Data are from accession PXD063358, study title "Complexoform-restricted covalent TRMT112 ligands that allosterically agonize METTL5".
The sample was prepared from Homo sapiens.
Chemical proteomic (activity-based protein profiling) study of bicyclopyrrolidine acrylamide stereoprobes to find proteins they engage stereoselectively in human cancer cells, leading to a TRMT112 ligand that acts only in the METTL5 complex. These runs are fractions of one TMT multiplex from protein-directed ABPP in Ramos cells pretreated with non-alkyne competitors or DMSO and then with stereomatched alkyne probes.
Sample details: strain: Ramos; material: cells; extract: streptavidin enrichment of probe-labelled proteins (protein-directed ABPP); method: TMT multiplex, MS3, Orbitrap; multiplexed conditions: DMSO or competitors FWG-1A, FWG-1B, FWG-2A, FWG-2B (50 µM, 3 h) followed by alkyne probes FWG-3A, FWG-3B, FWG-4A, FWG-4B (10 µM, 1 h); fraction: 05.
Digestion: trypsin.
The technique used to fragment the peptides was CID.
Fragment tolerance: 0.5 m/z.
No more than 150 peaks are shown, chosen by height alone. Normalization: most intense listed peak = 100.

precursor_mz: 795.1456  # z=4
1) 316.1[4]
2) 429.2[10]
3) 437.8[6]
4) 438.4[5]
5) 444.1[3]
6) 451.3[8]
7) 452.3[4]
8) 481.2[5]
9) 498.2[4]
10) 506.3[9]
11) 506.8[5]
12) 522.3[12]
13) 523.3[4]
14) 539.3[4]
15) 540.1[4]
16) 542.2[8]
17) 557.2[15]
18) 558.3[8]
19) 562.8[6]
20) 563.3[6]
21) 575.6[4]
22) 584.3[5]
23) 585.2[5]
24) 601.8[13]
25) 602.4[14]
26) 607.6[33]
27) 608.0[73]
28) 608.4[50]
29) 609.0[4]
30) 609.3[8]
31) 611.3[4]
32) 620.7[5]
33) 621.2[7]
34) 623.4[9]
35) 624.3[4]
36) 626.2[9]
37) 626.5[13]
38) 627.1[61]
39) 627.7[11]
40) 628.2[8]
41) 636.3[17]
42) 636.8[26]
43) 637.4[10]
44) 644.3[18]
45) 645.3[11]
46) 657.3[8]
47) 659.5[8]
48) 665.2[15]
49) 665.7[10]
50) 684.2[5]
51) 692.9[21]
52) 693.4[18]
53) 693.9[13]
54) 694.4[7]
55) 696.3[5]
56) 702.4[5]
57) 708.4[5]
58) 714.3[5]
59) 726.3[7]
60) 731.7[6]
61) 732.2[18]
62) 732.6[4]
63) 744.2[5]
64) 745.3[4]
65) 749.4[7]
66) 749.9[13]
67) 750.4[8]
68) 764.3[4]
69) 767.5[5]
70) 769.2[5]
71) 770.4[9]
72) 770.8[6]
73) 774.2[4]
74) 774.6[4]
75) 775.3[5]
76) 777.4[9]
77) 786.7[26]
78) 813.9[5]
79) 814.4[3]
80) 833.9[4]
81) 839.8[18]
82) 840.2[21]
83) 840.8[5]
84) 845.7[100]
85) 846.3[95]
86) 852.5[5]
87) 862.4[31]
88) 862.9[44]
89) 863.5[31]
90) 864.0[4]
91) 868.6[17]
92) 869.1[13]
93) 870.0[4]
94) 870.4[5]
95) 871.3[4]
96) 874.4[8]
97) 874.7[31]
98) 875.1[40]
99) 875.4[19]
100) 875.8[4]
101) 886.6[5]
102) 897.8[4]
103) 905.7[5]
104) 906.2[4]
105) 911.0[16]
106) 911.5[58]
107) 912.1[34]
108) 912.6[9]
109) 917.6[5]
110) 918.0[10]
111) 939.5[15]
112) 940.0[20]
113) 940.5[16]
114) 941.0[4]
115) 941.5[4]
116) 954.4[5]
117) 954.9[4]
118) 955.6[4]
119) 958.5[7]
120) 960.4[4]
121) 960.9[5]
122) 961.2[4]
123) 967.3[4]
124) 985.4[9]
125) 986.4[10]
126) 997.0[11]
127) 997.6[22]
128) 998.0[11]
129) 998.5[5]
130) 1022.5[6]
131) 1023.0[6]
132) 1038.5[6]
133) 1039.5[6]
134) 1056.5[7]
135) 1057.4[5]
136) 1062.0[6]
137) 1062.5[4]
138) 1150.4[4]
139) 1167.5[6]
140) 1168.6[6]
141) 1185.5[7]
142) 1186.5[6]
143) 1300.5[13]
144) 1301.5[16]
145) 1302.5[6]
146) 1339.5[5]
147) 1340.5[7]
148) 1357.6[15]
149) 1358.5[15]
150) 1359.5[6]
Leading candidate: IGEEQSPEDAEDGPPELLFIHGGHTAK(+304.21)
Est. probability: 99%
Other candidates: none found
Modified residues: a TMTpro tag on K27
Formula: C133[13C]7H214N34[15N]2O48
Precursor mass error: -1.7 ppm
From protein: Histone-binding protein RBBP4 (RBBP4, Q09028)
Residues: 350-376
Organism: Homo sapiens
Assigned peaks:
- 451.3: y1 +K(+304.21)
- 522.3: y2 +A
- 623.4: y3 +T
- 874.4: y6 +GGH
- 506.3: y7(2+) +H
- 692.9: y10(2+) +LFI
- 862.9: y13(2+) +PEL
- 911.5: y14(2+) +P
- 608.0: y14(3+)
- 940.0: y15(2+) +G
- 627.1: y15(3+)
- 997.0: y16(2+) +D
- 665.2: y16(3+)
- 770.4: y19(3+) +DAE
- 845.7: y21(3+) +PE
- 429.2: b4
- 557.2: b5 +Q
- 644.3: b6 +S
- 870.4: b8 +PE
- 985.4: b9 +D
- 1056.5: b10 +A
- 1185.5: b11 +E
- 1300.5: b12 +D
- 1357.6: b13 +G
- 626.2: b6-H2O
- 523.3: y2 13C
- 624.3: y3 13C
- 1057.4: b10 13C
- 1186.5: b11 13C
- 1358.5: b13 13C